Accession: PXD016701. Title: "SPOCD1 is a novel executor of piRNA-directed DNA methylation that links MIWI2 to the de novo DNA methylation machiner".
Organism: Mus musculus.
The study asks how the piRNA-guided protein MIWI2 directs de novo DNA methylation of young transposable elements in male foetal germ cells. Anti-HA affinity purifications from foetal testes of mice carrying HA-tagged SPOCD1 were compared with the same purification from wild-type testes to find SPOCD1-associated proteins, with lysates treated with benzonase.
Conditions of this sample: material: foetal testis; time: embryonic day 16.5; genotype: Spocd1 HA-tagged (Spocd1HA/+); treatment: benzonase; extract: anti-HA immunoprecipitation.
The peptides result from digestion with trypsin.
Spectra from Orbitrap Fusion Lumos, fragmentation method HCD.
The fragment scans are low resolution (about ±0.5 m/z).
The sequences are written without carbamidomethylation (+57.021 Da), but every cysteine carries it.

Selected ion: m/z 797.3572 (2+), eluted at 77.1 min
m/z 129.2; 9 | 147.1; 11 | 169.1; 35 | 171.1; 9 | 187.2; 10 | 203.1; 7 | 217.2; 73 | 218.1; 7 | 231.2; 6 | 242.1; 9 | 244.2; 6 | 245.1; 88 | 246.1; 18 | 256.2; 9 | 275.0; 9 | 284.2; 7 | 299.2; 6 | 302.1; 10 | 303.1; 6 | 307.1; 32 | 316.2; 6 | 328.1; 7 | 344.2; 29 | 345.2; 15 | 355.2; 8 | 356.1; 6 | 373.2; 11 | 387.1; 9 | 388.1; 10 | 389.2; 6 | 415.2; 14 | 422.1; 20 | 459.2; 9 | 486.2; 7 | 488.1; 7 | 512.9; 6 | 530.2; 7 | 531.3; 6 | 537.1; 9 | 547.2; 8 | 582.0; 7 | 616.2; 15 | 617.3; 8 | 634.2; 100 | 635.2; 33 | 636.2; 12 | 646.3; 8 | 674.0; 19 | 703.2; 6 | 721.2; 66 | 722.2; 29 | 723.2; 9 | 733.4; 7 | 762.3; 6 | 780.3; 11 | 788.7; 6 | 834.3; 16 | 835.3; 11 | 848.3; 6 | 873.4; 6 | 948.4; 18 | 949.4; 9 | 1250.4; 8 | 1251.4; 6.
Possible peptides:
  LMVAACNLSPDDCK (confidence 0.99)
PTMs: only the fixed ones
Elemental formula: C64H108N18O23S3
Precursor error: +0.1 ppm
Protein: NACHT, LRR and PYD domains-containing protein 4C (Nlrp4c, Q3TKR3)
Protein positions: 724-737
Precursor neutral mass: 1592.700 Da
Order not shown by the fragments: L1-M2
Annotation:
y1+: 147.1
y2+: 307.1
y3+: 422.1
y4+: 537.1
y5+: 634.2
y6+: 721.2
y7+: 834.3
y8+: 948.4
y11+: 1250.4
b2+: 245.1
b3+: 344.2
b4+: 415.2
b5+: 486.2
b6+: 646.3
b8+: 873.4
y5-H2O+: 616.2
y6-H2O+: 703.2
a2+: 217.2
a3+: 316.2
a4+: 387.1
y5+ iso1: 635.2
y6+ iso1: 722.2
y7+ iso1: 835.3
y8+ iso1: 949.4
y11+ iso1: 1251.4